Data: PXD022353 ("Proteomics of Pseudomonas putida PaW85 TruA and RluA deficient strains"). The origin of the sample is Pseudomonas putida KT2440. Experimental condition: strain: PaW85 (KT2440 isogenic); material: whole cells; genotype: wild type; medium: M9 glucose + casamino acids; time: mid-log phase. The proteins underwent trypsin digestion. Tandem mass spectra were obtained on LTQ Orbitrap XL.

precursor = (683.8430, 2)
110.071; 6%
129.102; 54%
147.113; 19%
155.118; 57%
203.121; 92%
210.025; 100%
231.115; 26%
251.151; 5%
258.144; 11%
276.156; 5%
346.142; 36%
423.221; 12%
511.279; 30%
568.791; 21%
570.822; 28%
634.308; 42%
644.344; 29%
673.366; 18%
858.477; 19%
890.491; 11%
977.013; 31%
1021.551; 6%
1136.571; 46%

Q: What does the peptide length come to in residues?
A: 11 residues in total.

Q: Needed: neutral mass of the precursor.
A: 1365.671 Da, i.e. (m/z − 1.00728) × 2.

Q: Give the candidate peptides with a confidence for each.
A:
* VMDYGKHLFEK (0.99)

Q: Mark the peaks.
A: imm(H) at 110.071 | y1-H2O at 129.102 | y1 at 147.113 | a2 at 203.121 | b2 at 231.115 | internal HL at 251.151 | y2-H2O at 258.144 | y2 at 276.156 | b3 at 346.142 | y3 at 423.221 | y8^2 at 511.279 | y9^2 at 568.791 | y10^2 at 634.308 | y5 at 673.366 | y7 at 858.477 | y8 at 1021.551 | y9 at 1136.571

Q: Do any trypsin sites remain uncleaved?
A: Cleavage was missed after K6, for a total of 1.